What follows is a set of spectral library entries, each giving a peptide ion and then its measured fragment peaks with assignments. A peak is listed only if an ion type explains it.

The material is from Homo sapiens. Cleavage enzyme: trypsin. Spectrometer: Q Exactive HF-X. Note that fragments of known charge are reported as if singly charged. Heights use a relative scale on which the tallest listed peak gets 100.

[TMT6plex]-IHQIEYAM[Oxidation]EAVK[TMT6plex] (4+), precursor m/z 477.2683
850.500;100 "b5"
376.277;67 "y1"
608.373;65 "b3"
475.345;56 "y2"
1013.564;46 "b6"
230.171;40 "tag ion"
721.457;26 "b4"
480.314;21 "b2"
1084.601;20 "b7"
136.076;19 "imm. Y"
693.462;17 "a4"
110.071;16 "imm. H"
102.055;15 "imm. E"
546.382;9 "y3"
822.505;9 "a5"
580.378;8 "a3"
101.071;5 "imm. Q"
315.260;5 "a1"
833.474;4 "b5-NH3"
1296.680;4 "b9-CH4SO"
277.086;3 "internal M[Oxidation]E"
675.426;3 "y4"
How sure: 99%

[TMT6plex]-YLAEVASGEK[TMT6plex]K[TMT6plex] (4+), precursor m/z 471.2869
706.400;100 "b4"
1006.632;100 "y5"
230.171;93 "tag ion"
1077.670;81 "y6"
577.357;63 "b3"
506.319;51 "b2"
919.600;49 "y4"
393.235;42 "b1"
376.277;27 "y1"
102.055;19 "imm. E"
733.536;17 "y2"
678.405;17 "a4"
1059.660;15 "y6-H2O"
1176.739;11 "y7"
365.240;11 "a1"
805.468;10 "b5"
478.321;10 "a2"
136.076;7 "imm. Y"
988.623;6 "y5-H2O"
431.793;4 "y3^2+"
549.362;4 "a3"
How sure: 99%

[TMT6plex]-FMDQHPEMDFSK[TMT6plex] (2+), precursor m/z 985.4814
623.308;100 "b3"
230.171;99 "tag ion"
1082.542;75 "y7"
751.367;48 "b4"
610.378;43 "y3"
888.426;34 "b5"
377.240;33 "b1"
860.431;32 "a5"
376.277;24 "y1"
463.309;20 "y2"
349.245;15 "a1"
110.072;15 "imm. H"
508.280;14 "b2"
723.372;14 "a4"
856.446;13 "y5"
725.406;11 "y4"
473.171;8 "internal PEMD"
1330.635;7 "y9-NH3"
1360.589;7 "b9"
227.103;7 "internal PE"
1219.600;6 "y8"
480.285;5 "a2"
1114.522;5 "b7"
235.120;4 "internal HP"
1202.591;3 "y8-H2O isotope"
1201.590;3 "y8-H2O"
1064.537;3 "y7-H2O"
358.144;3 "internal PEM"
266.125;2 "internal QH"
199.108;2 "internal PE-CO"
381.152;2 "internal DQH"
How sure: 99%

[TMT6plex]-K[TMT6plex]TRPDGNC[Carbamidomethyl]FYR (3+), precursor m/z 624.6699
175.120;100 "y1"
1056.660;99 "b5"
230.171;78 "tag ion"
136.076;48 "imm. Y"
816.349;38 "y6"
1028.429;32 "y8"
120.081;31 "imm. F"
1039.633;27 "b5-NH3"
158.093;22 "y1-NH3"
1227.728;17 "b7"
112.087;15 "imm. R-NH3"
321.156;13 "y2-NH3"
844.581;13 "b3"
133.043;12 "imm. C(cam)"
619.002;11 "prec-NH3^3+"
1210.699;8 "b7-NH3"
338.183;7 "y2"
587.430;6 "b1"
How sure: 99%

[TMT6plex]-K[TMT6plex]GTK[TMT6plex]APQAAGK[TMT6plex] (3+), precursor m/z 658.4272
230.171;100 "tag ion"
800.485;29 "y6"
1173.795;25 "b5"
1145.801;24 "a5"
1102.759;23 "b4"
1398.910;20 "b7"
358.266;20 "y1-H2O"
1211.756;18 "y8-NH3"
433.298;16 "y2"
504.336;14 "y3"
1386.853;12 "y10"
575.373;12 "y4"
1469.947;12 "b8"
376.277;8 "y1"
1074.764;8 "a4"
1370.910;8 "a7"
587.430;6 "b1"
1540.983;6 "b9"
How sure: 99%